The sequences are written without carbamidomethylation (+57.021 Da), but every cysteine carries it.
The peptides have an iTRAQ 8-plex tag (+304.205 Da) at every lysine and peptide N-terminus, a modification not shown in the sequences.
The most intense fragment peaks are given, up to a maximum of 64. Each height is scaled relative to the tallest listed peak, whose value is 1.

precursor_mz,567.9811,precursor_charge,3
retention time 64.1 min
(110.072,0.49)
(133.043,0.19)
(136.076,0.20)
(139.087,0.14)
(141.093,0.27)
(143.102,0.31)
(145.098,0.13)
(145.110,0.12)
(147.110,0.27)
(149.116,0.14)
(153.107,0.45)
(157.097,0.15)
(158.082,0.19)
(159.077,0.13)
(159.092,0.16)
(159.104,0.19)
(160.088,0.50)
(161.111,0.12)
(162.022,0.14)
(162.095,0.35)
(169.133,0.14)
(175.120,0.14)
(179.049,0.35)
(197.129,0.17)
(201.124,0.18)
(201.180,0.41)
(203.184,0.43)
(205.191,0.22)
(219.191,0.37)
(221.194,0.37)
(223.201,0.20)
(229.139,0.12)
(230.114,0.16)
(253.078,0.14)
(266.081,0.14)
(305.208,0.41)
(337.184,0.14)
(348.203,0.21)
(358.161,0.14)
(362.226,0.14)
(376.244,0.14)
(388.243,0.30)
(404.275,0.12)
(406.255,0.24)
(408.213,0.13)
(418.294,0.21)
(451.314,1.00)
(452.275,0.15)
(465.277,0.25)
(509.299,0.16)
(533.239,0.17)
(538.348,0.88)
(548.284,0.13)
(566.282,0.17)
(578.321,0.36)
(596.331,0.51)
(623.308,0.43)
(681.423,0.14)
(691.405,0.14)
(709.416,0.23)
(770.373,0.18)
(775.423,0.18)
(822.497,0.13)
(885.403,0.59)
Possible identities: {"FGSLLPIHPVASC": "99%"}
Modifications: only the fixed ones | Molecular formula: C71[13C]7H124N19[15N]O20S | Calculated monoisotopic mass: 1700.9227 Da | Bond coverage: 8 of 12 | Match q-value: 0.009 | Order not shown by the fragments: P6-H8, P9-A11
Fragment annotation:
110.072 Imm-H
133.043 Imm-C(cam)
179.049 y1
266.081 y2
452.275 b1
509.299 b2
533.239 y5
578.321 b3-18
596.331 b3
681.423 a4
691.405 b4-18
709.416 b4
822.497 b5

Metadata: Organism of origin: Sus scrofa domesticus. Muscle lysed in SDS/urea buffer with PMSF, reduced with TCEP, alkylated with iodoacetamide, trypsin digested, iTRAQ 8-plex labelled, pooled and fractionated; nano-LC-MS/MS on an Orbitrap instrument. Sample conditions: run type: fraction series; strain: Duroc x Landrace x Large White crossbred; material: longissimus dorsi skeletal muscle; multiplexed diets: control (1.31% lysine), lysine deficiency (0.83% lysine), lysine rescue, pooled reference; fraction: 14. The protein sample was treated with trypsin for digestion. Mass spectrometer: Orbitrap Fusion. Fragmentation method: HCD.